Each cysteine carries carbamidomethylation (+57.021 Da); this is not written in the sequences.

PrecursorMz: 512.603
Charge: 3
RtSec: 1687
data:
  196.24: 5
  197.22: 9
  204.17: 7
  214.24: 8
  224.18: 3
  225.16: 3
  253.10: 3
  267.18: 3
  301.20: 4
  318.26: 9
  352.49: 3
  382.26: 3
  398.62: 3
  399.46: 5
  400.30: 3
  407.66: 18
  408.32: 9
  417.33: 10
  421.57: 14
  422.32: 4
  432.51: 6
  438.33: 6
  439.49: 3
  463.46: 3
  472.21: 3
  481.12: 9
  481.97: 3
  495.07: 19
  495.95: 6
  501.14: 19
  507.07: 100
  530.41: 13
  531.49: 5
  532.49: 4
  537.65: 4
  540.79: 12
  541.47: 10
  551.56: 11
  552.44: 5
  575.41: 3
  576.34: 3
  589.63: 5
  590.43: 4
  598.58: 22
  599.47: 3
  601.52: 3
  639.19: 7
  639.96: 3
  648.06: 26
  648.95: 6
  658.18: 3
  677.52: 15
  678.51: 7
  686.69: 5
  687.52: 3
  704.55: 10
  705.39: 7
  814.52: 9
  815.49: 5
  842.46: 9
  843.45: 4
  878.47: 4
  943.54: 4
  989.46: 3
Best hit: QLVDHEHFLVNGK 0.99
Formula: C69H106N20O20
Calculated monoisotopic mass: 1534.7892 Da
Neutral mass: 1534.787 Da
Order not fixed by the main ion series: G12-K13
Matched peaks: {"204.17": "y2", "318.26": "y3", "417.33": "y4", "530.41": "y5", "677.52": "y6", "814.52": "y7", "407.66": "y7++", "943.54": "y8", "540.79": "y9++", "598.58": "y10++", "648.06": "y11++", "704.55": "y12++", "301.20": "y3-NH3", "224.18": "b2-H2O", "438.33": "b4-H2O", "575.41": "b5-H2O", "842.46": "b7-NH3", "495.07": "b8-H2O++", "551.56": "b9-H2O++", "214.24": "a2", "507.07": "precursor-H2O+++", "531.49": "y5 13C", "678.51": "y6 13C", "815.49": "y7 13C", "843.45": "b7-NH3 13C"}

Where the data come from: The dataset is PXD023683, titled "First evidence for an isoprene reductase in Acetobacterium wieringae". Sample details: organism: enrichment culture (Acetobacterium wieringae and Comamonas sp.); material: cells; medium: H2/bicarbonate minimal medium; treatment: isoprene; time: 10 days. Peptides were generated by digestion with trypsin. Recorded with HCD fragmentation (instrument: Orbitrap Fusion Lumos). The fragment scans are low resolution (about ±0.5 m/z).